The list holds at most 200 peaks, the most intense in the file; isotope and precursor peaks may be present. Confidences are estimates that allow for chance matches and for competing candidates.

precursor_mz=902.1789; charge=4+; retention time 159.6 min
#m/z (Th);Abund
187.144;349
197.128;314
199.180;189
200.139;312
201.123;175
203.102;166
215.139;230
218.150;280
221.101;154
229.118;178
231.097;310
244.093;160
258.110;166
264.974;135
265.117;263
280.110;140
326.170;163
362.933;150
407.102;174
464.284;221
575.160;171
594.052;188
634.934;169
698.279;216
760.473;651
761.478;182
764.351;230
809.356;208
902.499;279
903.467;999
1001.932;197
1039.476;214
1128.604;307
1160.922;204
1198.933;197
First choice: LTEEQYFQIITEYEDNQDLEDNDPAKFVAK
Certainty: weak, 60%
Assigned peaks: a(2)+ (187.14), b(2)-H2O+ (197.13), y(2)-H2O+ (200.14), y(2)-NH3+ (201.12), b(2)+ (215.14), y(2)+ (218.15), b(3)-H2O+ (326.17), y(4)+ (464.28), y(7)+ (760.47), y(7)+ isotope (761.48), b(6)+ (764.35), b(8)+ (1039.48)

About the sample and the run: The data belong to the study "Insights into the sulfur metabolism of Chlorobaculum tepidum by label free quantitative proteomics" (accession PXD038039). This one is from Chlorobaculum tepidum TLS. Recorded for this sample: material: whole cell lysate; time: 20 hours post incubation. The proteins underwent trypsin digestion. The spectra were recorded with HCD fragmentation.